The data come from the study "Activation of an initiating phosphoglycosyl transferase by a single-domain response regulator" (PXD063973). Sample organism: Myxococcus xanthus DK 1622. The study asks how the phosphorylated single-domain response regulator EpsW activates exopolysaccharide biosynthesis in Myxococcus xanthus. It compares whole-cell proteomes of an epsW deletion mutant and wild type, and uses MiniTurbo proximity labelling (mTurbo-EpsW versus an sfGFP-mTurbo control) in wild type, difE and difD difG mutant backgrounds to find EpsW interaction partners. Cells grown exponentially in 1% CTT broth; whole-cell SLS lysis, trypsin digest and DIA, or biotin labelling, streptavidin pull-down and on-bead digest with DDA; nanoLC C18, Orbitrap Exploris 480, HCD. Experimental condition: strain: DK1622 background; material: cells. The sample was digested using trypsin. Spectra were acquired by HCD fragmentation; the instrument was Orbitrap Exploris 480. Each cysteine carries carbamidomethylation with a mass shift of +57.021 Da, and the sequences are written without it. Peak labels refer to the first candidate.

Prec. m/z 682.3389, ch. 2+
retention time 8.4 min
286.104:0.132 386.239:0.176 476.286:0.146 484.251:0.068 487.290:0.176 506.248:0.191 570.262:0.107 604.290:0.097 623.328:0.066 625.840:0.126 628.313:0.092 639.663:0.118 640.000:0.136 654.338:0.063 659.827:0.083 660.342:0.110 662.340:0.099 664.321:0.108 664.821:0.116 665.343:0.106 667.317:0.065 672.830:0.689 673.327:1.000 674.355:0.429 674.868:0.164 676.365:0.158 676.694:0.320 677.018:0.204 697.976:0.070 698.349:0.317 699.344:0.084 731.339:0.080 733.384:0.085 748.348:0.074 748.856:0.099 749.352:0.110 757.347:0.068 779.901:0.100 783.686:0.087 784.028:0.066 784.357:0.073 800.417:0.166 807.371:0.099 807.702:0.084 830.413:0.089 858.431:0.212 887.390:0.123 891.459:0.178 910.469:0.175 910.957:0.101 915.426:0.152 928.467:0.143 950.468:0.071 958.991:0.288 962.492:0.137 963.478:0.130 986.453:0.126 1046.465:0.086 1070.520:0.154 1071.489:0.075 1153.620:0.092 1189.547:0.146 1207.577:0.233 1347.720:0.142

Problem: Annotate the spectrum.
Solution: 858.431: y7; 1070.520: y9; 1207.577: y10; 604.290: y10^2; 506.248: b4; 963.478: b8; 1189.547: b10; 731.339: b6-NH3; 673.327: precursor-H2O^2

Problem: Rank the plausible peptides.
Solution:
  RHPDELSQPER	98%

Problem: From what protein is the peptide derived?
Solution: Transcription termination/antitermination protein NusA (nusA, Q1DAM8), residues 468 to 478.

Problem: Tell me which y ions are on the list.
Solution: y7, y9 and y10.